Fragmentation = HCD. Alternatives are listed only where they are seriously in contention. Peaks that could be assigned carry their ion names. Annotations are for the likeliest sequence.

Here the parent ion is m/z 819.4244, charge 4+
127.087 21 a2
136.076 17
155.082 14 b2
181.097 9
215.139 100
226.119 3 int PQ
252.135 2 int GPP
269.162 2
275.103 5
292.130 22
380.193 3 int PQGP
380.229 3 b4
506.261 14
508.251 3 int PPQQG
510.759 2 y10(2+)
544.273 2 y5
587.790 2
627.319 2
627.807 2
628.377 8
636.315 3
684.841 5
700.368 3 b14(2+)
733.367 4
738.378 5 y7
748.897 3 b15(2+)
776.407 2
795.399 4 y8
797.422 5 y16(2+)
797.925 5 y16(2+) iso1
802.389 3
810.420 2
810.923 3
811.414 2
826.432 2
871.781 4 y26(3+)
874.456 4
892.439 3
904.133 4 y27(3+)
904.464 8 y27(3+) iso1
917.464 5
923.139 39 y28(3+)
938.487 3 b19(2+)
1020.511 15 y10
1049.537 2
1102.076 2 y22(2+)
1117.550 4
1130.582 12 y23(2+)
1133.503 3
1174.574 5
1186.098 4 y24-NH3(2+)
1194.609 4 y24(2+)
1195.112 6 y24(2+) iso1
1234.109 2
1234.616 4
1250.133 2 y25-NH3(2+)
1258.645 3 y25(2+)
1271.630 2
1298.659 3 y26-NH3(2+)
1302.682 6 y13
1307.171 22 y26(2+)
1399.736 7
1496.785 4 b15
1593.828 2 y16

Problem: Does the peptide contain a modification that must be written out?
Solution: No reportable modification.

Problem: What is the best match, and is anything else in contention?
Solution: PGKPQGPPQQGGNRPQGPPPPGKPQGPPPQGDK
Conf.: almost certain, 98%
Other contenders: none in contention

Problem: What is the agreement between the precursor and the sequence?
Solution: Theory gives m/z 819.4262; the error is then -2.1 ppm.

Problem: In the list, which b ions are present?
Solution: b2, b4, b14, b15 and b19.

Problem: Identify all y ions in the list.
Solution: y5, y7, y8, y10, y13, y16, y22, y23, y24, y25, y26, y27 and y28.

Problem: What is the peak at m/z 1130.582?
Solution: The ion observed at m/z 1130.582 is y23(2+). It represents the last 23 residues (GGNRPQGPPPPGKPQGPPPQGDK), charge 2+.